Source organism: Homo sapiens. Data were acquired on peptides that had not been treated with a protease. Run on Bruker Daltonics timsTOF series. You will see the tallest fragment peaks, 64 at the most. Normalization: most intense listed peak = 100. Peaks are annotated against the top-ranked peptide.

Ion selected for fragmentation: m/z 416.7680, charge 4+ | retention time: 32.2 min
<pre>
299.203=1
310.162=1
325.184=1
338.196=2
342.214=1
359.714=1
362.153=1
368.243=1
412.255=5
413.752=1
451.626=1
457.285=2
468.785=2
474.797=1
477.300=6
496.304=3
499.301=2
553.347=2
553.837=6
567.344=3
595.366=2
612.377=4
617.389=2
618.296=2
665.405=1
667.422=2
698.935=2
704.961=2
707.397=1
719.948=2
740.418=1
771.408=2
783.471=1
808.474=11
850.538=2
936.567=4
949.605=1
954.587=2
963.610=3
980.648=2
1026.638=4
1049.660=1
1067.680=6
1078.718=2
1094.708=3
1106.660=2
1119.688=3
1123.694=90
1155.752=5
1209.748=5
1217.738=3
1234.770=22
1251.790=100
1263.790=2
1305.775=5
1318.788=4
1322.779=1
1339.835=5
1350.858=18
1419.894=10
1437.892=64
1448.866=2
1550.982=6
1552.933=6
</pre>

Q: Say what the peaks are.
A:
| m/z | ion |
|---|---|
| 299.203 | internal KGI |
| 468.785 | y8-NH3(2+) |
| 477.300 | y8(2+) |
| 553.837 | y10-NH3(2+) |
| 612.377 | y5 |
| 667.422 | y12-NH3(2+) |
| 808.474 | y7-NH3 |
| 936.567 | y8-NH3 |
| 1049.660 | y9-NH3 |
| 1106.660 | y10-NH3 |
| 1123.694 | y10 |
| 1234.770 | y11-NH3 |
| 1251.790 | y11 |
| 1350.858 | y12 |
| 1437.892 | y13 |
| 1550.982 | y14 |

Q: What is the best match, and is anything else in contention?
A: IISVKGIKGRLNRLP
Posterior probability: 0.99